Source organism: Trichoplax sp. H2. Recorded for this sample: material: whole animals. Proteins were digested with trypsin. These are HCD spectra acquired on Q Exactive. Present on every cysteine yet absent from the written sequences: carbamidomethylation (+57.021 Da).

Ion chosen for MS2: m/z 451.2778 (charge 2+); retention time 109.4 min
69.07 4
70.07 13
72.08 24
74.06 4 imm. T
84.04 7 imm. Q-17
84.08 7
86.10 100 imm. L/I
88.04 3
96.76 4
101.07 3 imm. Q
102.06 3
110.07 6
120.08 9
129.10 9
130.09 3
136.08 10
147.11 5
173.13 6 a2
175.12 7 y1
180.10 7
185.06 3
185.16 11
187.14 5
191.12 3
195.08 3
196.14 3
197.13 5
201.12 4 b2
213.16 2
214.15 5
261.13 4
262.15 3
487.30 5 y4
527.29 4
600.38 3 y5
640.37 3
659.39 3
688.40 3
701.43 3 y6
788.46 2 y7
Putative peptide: ISTLQLAR [0.99]
Formula: C39H72N12O12
Theoretical neutral mass: 900.5393 Da
Precursor error: +2.0 ppm
Order not shown by the fragments: Q5-A7